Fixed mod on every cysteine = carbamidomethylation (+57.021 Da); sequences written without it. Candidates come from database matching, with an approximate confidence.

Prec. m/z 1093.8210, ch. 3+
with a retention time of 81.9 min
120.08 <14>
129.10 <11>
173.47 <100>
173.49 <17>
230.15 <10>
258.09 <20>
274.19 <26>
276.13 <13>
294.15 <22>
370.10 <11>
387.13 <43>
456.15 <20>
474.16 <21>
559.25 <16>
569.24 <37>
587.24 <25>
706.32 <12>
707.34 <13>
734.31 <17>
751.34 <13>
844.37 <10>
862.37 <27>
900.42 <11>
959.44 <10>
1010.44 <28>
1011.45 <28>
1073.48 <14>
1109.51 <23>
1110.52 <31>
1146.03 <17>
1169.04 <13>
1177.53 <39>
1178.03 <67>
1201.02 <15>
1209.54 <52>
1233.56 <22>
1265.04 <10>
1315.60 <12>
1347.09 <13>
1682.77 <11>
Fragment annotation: 294.15 [y2+ +M[Oxidation]K]; 1209.54 [y21++]; 1347.09 [y23++ +FQ]; 258.09 [b2+ +CP]; 387.13 [b3+ +E]; 474.16 [b4+ +S]; 587.24 [b5+ +L]; 734.31 [b6+ +F]; 862.37 [b7+ +Q]; 959.44 [b8+ +P]; 129.10 [y1-H2O+]; 230.15 [y2-CH4SO+]; 276.13 [y2-H2O+]; 1177.53 [y21-CH4SO++]; 1201.02 [y21-NH3++]; 1265.04 [y22-NH3++]; 456.15 [b4-H2O+]; 569.24 [b5-H2O+]; 844.37 [b7-H2O+]; 559.25 [a5+]; 706.32 [a6+]; 120.08 [F immonium]; 1178.03 [y21-CH4SO++ iso1]
Interpretation: CPESLFQPSFLGM[Oxidation]ESCGIHETTFNSIM[Oxidation]K
Assignment confidence: 90%
Chemical formula: C141H215N35O47S4; Theoretical neutral mass: 3278.4392 Da; Matched intensity: 57%; Bonds covered: 8 of 27; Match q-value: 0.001; Precursor neutral mass: 3278.441 Da

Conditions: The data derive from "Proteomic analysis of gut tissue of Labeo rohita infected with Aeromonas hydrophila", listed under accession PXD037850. The sample derives from Labeo rohita. Recorded for this sample: material: intestine tissue; treatment: vehicle (PBS injection); time: 48 hours post infection. Proteins were digested with trypsin. Fragmentation by HCD; spectra measured on Orbitrap Fusion.